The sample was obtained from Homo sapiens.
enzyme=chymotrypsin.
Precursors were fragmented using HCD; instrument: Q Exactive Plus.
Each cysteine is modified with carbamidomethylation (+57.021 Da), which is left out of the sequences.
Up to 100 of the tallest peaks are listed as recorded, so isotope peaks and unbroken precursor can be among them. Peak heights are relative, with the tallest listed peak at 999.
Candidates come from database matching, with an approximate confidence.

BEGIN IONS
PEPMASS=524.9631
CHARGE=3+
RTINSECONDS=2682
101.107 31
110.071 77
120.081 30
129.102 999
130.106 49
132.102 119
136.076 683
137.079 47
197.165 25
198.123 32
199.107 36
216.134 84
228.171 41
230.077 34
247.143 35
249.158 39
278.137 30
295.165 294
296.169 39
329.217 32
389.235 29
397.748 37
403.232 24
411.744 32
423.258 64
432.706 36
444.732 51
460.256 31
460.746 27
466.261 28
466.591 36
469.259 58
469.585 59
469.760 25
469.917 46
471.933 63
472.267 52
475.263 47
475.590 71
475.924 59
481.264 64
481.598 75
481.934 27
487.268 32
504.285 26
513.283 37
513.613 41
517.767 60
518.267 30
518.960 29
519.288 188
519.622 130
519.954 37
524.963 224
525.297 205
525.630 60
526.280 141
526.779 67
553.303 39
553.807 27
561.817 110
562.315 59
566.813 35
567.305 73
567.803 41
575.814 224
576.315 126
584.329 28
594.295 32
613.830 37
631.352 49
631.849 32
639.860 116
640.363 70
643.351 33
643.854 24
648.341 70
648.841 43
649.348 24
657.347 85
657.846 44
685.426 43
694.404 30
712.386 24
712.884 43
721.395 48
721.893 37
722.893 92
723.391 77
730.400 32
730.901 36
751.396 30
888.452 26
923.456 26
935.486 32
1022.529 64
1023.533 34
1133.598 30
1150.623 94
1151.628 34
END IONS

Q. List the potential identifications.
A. KSKLLDHDNVKYL (prob. 0.98)

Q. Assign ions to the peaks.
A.
136.08 → imm. Y
295.17 → y2
524.96 → prec+++
575.81 → b10++
525.30 → prec+++ isotope
519.29 → prec-NH3+++
519.62 → prec-NH3+++ isotope
576.32 → b10++ isotope
132.10 → y1
639.86 → b11++
1150.62 → b10
722.89 → y12++
216.13 → b2
110.07 → imm. H
723.39 → y12++ isotope
567.31 → b10-NH3++
640.36 → b11++ isotope
423.26 → y3
517.77 → b9-NH3++
525.63 → prec+++ 2nd isotope
469.26 → b8++
444.73 → y7++
631.35 → b11-NH3++
721.40 → b12++
137.08 → imm. Y isotope
685.43 → b6
712.88 → b12-NH3++
228.17 → internal VK
567.80 → b10-NH3++ isotope
296.17 → y2 isotope
721.89 → b12++ isotope
519.95 → prec-NH3+++ 2nd isotope
199.11 → b2-NH3
566.81 → b10-H2O++
230.08 → internal DN
1151.63 → b10 isotope
631.85 → b11-NH3++ isotope
329.22 → internal SKL
198.12 → b2-H2O
411.74 → b7++
101.11 → a1
460.26 → b8-H2O++
751.40 → y6
1133.60 → b10-NH3
518.27 → b9-NH3++ isotope
518.96 → prec-H2O+++
460.75 → b8-NH3++
888.45 → y7
469.76 → b8++ isotope
712.39 → b12-H2O++
403.23 → b7-NH3++

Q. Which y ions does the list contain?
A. y1, y2, y3, y6, y7 and y12.

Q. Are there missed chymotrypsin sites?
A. Yes: after L4, L5 and Y12 (3 in all).

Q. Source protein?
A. Ganglioside-induced differentiation-associated protein 1 (GDAP1, Q8TB36), residues 193 to 205.